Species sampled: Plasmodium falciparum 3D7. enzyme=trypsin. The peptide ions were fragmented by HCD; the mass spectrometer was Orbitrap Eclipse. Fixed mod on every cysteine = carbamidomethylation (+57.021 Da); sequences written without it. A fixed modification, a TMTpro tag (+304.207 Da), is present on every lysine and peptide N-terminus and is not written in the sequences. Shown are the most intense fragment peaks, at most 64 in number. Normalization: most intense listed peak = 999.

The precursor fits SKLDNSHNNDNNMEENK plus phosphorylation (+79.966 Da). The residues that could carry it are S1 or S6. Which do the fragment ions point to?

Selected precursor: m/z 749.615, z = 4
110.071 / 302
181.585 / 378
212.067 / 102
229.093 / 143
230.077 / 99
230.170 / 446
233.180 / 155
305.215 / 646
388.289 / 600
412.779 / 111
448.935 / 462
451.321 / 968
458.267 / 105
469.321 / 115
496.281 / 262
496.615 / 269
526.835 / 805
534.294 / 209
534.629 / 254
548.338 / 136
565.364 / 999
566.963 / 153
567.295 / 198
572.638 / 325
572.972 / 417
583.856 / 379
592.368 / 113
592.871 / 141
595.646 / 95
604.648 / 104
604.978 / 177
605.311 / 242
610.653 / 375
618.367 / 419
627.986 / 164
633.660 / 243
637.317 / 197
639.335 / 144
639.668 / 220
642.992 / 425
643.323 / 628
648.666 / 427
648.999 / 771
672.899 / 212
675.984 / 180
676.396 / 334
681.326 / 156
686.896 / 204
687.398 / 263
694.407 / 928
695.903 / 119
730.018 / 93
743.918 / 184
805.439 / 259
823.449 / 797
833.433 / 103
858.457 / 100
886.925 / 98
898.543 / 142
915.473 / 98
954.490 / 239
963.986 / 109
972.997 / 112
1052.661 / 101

The site is S6, that is, SKLDNS[Phospho]HNNDNNMEENK. Modification at S6 explains b(3)^2 at 469.321, b(4)^2 at 526.835 and b(5)^2 at 583.856; modification at S1 does not.

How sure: secure
Fragment annotation: y(1) 451.321, y(2) 565.364, y(3) 694.407, y(4) 823.449, y(5) 954.490, b(2)^2 412.779, b(3)^2 469.321, b(4) 1052.661, b(4)^2 526.835, b(5)^2 583.856, b(12)^3 681.326, y(2)-17 548.338, y(3)-18 676.396, y(4)-18 805.439, b(6)-98^2 618.367, b(7)-98^2 686.896, b(8)-98^2 743.918, b(10)-98^2 858.457, b(11)-98^2 915.473, internal NN 229.093, internal DN 230.077, imm H 110.071, intact tag 305.215, b(7)-98^2+i 687.398